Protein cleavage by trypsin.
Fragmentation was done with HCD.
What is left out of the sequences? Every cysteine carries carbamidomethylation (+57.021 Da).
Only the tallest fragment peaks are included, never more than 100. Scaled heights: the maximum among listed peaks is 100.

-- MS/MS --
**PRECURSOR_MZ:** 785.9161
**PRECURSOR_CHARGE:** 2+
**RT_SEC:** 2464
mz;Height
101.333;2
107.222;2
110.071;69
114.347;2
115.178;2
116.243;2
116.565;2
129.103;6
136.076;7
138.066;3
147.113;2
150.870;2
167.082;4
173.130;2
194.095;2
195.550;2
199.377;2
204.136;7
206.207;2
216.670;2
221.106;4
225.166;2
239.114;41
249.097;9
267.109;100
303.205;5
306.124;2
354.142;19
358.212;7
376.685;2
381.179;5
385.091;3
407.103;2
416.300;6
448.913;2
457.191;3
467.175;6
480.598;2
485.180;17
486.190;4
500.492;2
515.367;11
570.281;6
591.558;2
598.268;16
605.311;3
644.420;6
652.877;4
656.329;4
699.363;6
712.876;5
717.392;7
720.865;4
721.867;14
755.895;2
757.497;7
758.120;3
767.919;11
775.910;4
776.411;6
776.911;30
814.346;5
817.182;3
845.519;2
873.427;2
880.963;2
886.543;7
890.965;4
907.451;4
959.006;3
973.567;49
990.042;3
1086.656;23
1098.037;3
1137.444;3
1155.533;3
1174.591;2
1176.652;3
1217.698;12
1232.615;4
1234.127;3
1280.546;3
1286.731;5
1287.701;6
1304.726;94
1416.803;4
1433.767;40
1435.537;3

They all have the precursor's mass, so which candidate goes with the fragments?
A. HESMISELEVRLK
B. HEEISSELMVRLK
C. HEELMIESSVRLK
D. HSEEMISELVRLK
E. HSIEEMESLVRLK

HESMISELEVRLK, labeled A.

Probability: 0.99
Peak labels: y1 (147.113); y3 (416.300); y4 (515.367); y5 (644.420); y6 (757.497); y7 (886.543); y8 (973.567); y9 (1086.656); y10 (1217.698); y11 (1304.726); y11++ (652.877); y12 (1433.767); y12++ (717.392); b2 (267.109); b3 (354.142); b4 (485.180); b5 (598.268); b7 (814.346); b10 (1155.533); b11++ (656.329); b12++ (712.876); y1-H2O (129.103); y11-H2O (1286.731); y11-NH3 (1287.701); b2-H2O (249.097); b4-H2O (467.175); a2 (239.114); a4 (457.191); precursor-H2O++ (776.911); Imm-H (110.071)